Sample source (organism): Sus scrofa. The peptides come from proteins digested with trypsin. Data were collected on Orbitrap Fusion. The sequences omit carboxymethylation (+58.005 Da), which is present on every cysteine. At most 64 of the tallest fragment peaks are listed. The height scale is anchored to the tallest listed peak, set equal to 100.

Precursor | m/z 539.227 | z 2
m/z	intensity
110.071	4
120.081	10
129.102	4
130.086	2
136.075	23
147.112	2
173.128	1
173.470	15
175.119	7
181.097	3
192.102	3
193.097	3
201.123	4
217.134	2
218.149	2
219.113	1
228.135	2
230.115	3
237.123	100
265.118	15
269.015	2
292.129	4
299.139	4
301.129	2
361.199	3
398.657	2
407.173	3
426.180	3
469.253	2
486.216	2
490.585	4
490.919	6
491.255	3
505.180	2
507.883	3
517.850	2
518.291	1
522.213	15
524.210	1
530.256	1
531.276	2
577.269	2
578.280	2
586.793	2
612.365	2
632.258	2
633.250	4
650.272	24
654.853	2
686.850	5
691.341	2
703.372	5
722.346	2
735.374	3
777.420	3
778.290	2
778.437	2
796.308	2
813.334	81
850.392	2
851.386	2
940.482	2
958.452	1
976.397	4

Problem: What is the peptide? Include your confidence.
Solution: TYYQCWR (firm, 99%)

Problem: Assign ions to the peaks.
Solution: immonium Y 136.08 | y1 175.12 | a2 237.12 | b2 265.12 | YQ internal 292.13 | y2 361.20 | y5-NH3 2+ 398.66 | y5 2+ 407.17 | y3 522.21 | y4-H2O 632.26 | y4-NH3 633.25 | y4 650.27 | y5-NH3 796.31 | y5 813.33 | y6 976.40

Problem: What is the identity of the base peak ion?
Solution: You are looking at a2 at m/z 237.123, which corresponds to the first 2 residues (TY), charge 1+, minus CO.

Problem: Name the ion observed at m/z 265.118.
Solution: At m/z 265.118 the ion is b2, which denotes the first 2 residues (TY), charge 1+.